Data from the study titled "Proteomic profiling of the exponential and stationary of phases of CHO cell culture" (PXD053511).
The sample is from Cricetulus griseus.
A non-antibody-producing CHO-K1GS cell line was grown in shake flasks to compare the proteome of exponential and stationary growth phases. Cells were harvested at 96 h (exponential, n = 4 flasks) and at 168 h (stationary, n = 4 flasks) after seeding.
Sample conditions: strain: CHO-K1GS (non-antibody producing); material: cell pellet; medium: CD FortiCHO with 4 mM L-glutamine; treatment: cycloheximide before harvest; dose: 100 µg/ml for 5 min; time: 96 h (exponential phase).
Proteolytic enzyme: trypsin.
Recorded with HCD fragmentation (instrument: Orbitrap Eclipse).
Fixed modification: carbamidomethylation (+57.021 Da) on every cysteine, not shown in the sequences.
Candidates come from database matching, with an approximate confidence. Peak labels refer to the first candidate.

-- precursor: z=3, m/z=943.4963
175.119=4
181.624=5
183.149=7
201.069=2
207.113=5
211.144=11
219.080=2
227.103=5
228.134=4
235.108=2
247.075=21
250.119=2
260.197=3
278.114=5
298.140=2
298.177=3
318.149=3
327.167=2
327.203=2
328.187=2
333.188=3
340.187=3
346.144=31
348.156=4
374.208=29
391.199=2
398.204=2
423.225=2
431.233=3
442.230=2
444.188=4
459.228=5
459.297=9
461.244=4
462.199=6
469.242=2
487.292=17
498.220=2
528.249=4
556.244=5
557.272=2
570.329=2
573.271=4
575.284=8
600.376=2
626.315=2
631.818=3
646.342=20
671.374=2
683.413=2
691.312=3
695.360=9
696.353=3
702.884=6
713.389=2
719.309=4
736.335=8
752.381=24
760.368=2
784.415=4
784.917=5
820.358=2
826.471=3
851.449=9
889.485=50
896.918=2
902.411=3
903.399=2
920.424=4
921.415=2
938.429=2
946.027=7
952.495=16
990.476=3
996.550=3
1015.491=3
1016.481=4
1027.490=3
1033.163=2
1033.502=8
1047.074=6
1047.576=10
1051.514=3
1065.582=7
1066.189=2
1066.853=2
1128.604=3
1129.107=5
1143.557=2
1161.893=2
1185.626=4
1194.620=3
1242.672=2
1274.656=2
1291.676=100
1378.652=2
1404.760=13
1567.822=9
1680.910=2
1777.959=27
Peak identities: y1 175.119, y3 333.188, y4 461.244, y6 695.360, y7 752.381, y8 851.449, y9 952.495, y10 1065.582, y11 1194.620, y12 1291.676, y12^2 646.342, y13 1404.760, y13^2 702.884, y14 1567.822, y14^2 784.415, y15 1680.910, y16 1777.959, y16^2 889.485, y17^2 946.027, y18^2 996.550, y19^2 1047.074, y20^2 1128.604, y21^2 1185.626, b2 247.075, b3 346.144, b4 459.228, b5 573.271, b6 736.335, b8 938.429, b9 1051.514, y10-H2O 1047.576, y12-NH3 1274.656, b5-NH3 556.244, b6-NH3 719.309, b7-NH3 820.358, b8-H2O 920.424, b9-H2O 1033.502, a2 219.080, a3 318.149, a4 431.233, IP-CO internal 183.149, IP internal 211.144, PE internal 227.103, LN internal 228.134, NY-CO internal 250.119, NY internal 278.114, VLN internal 327.203, DVL internal 328.187, LPE internal 340.187, PIY internal 374.208, LNY internal 391.199, DVLN internal 442.230, IPIY internal 487.292, PIYLPE internal 713.389, y14^2 iso1 784.917, y20^2 iso1 1129.107
Candidate: MDVLNYTTIPIYLPEITVGPHQGTR
Match confidence: 0.99
Other possibilities: -
Monoisotopic mass: 2827.4579 Da
Precursor mass error: +3.3 ppm
Matched intensity: 81%
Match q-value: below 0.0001
Order not shown by the fragments: M1-D2, P20-H21, G23-T24